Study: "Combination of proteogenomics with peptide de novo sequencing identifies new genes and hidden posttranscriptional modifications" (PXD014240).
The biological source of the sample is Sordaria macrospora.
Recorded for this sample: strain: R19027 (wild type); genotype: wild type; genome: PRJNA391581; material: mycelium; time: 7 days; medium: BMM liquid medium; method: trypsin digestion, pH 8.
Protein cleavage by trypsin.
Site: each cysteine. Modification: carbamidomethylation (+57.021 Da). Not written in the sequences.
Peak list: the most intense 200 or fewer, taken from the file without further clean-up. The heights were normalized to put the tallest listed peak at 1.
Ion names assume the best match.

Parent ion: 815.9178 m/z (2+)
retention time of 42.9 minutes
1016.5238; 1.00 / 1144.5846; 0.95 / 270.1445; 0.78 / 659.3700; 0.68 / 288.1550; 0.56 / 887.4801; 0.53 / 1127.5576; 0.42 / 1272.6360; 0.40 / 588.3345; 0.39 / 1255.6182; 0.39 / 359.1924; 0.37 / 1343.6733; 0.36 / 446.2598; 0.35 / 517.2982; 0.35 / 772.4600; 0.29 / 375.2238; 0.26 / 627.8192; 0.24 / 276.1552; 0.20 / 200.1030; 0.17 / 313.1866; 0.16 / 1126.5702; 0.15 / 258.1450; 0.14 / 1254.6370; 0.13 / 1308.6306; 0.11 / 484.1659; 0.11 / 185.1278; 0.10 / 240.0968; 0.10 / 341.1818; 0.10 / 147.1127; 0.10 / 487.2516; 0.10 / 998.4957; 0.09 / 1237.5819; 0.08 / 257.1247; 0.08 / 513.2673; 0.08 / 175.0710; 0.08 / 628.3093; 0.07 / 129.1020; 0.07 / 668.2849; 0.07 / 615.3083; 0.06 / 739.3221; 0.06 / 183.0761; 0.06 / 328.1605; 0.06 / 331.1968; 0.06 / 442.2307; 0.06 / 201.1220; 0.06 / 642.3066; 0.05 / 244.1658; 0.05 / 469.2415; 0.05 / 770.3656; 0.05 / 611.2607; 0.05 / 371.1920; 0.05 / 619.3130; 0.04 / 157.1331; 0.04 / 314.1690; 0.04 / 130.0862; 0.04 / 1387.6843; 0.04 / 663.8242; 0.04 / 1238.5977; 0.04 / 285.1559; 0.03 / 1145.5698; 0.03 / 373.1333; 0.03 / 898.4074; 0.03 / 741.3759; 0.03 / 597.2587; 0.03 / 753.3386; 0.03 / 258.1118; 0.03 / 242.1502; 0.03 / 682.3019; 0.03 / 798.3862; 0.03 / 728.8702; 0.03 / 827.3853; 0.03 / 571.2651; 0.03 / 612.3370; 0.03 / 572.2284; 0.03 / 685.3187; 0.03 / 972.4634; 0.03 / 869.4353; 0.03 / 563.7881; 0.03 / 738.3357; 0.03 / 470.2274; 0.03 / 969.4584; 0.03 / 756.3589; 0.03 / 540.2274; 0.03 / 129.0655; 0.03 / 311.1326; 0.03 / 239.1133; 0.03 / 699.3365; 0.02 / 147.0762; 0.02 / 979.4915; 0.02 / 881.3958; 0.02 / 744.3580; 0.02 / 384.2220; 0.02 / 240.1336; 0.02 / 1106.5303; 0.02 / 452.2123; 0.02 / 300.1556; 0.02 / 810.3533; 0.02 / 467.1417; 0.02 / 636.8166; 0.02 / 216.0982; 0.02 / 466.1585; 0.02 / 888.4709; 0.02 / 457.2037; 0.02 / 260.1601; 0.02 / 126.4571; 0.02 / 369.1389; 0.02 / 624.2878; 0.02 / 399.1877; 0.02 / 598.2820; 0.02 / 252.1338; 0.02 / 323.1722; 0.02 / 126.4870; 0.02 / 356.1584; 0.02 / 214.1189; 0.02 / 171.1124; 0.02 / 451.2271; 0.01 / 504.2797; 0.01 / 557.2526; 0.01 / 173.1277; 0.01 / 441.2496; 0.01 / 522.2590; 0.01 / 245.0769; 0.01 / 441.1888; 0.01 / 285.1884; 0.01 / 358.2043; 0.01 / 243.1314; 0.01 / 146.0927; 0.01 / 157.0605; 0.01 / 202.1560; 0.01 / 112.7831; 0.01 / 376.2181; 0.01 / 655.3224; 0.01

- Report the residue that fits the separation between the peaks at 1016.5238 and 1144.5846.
  The peaks are 128.0608 apart, matching glutamine (Q) with residue mass 128.0586.

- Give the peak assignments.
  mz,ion
147.1127,y1
276.1552,y2
375.2238,y3
446.2598,y4
517.2982,y5
588.3345,y6
659.3700,y7
772.4600,y8
887.4801,y9
1016.5238,y10
1144.5846,y11
1272.6360,y12
1343.6733,y13
175.0710,b2
288.1550,b3
359.1924,b4
487.2516,b5
615.3083,b6
744.3580,b7
972.4634,b9
129.1020,y1-H2O
130.0862,y1-NH3
258.1450,y2-H2O
1126.5702,y11-H2O
1127.5576,y11-NH3
563.7881,y11-H2O²⁺
1254.6370,y12-H2O
1255.6182,y12-NH3
627.8192,y12-H2O²⁺
628.3093,y12-NH3²⁺
663.8242,y13-NH3²⁺
157.0605,b2-H2O
270.1445,b3-H2O
341.1818,b4-H2O
469.2415,b5-H2O
470.2274,b5-NH3
598.2820,b6-NH3
147.0762,a2
260.1601,a3
331.1968,a4
157.1331,int. LA-CO
171.1124,int. AV
173.1277,int. SL-CO
185.1278,int. LA
200.1030,int. AQ
201.1220,int. SL
214.1189,int. AAA
242.1502,int. AAV
245.0769,int. ED
257.1247,int. QQ
285.1559,int. AAAA
300.1556,int. DIA
313.1866,int. LAQ
328.1605,int. AQQ
371.1920,int. DIAA
373.1333,int. QED
457.2037,int. AQQE

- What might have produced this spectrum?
  SSLAQQEDIAAAAVEK - confident, 99%